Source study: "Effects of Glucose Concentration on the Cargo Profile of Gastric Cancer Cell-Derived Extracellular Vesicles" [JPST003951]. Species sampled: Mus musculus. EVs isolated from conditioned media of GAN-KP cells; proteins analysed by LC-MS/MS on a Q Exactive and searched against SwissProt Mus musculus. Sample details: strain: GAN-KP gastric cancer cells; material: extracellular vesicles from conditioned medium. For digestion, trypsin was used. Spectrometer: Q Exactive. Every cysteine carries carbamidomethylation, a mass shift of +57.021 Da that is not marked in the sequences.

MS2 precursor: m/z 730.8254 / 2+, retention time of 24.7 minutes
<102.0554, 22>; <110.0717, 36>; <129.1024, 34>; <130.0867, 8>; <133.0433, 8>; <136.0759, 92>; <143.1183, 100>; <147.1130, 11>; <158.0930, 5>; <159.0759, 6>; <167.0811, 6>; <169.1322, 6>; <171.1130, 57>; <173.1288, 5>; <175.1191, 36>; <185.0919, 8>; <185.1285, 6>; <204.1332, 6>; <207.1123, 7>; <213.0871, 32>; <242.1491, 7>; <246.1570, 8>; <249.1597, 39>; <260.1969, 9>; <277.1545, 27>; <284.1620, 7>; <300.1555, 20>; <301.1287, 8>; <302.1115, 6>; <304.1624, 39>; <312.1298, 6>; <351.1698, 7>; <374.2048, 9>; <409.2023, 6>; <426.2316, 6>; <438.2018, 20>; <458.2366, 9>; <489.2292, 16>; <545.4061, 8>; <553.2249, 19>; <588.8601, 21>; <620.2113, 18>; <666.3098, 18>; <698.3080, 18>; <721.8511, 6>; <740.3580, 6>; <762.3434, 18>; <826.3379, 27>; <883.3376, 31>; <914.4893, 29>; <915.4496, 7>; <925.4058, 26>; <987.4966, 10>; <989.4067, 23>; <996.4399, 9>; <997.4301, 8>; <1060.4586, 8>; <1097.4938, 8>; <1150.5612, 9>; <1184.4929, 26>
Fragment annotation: imm E at 102.0554, y1-H2O+ at 129.1024, y1-NH3+ at 130.0867, imm C(cam) at 133.0433, imm Y at 136.0759, a2+ at 143.1183, y1+ at 147.1130, b2+ at 171.1130, y2+ at 204.1332, b3+ at 300.1555, y3+ at 351.1698, y4-CH4SO+ at 374.2048, y4+ at 438.2018, y5-CH4SO+ at 489.2292, y5+ at 553.2249, y6+ at 666.3098, y7-CH4SO+ at 762.3434, y7+ at 826.3379, y8-CH4SO+ at 925.4058, y8+ at 989.4067, y9-CH4SO+ at 996.4399, y10-CH4SO+ at 1097.4938
Peptide candidates:
* GLETAYCIDSM[+15.9949]GK: 99%
Molecular formula: C60H97N15O23S2; Monoisotopic mass: 1459.6323 Da; Precursor mass error: +2.7 ppm; Intensity explained: 51%; Bond coverage: 10 of 12; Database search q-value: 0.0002; Protein's organism: Mus musculus